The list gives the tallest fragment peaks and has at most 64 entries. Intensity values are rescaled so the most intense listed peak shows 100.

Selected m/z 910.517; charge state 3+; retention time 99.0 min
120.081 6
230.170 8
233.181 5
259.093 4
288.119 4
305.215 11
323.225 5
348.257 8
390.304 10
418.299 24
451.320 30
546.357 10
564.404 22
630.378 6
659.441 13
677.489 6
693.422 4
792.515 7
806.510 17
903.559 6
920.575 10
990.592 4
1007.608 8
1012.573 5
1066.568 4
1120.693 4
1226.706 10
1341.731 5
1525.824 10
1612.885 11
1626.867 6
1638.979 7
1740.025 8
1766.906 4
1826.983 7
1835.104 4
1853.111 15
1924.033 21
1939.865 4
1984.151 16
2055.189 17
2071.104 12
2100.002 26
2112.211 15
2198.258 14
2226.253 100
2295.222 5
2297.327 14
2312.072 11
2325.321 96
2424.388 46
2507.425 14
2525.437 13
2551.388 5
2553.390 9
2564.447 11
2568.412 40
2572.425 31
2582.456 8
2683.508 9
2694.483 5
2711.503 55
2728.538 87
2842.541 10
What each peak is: 120.081 = imm. F, 305.215 = tag ion, 390.304 = a1, 418.299 = b1, 451.320 = y1, 546.357 = b2, 659.441 = b3, 693.422 = y3, 806.510 = b4, 903.559 = b5, 990.592 = y6, 1341.731 = y9, 1525.824 = b11, 1612.885 = y12, 1626.867 = b12, 1826.983 = b14, 1924.033 = b15, 2071.104 = y16, 2295.222 = y18-NH3
Matches: {"(+304.21)-IQIFPVDSAIDTISPLNQK(+304.21) and a sodium ion in place of a proton (+21.982 Da), position not fixed by the fragments": "90%"}
Measured neutral mass: 2728.529 Da

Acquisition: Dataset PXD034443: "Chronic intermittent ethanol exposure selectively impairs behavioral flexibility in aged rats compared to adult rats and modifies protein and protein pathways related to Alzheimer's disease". Organism(s): Rattus norvegicus. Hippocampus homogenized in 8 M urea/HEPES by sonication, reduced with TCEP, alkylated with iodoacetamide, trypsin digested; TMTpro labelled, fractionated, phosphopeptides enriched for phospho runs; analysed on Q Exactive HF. Sample conditions: material: hippocampus; time: aged (70 weeks old at start); tmt mix: ethanol gavage and water gavage rats; fraction: 13. Proteins were proteolysed with trypsin. Instrument for these spectra: Q Exactive HF.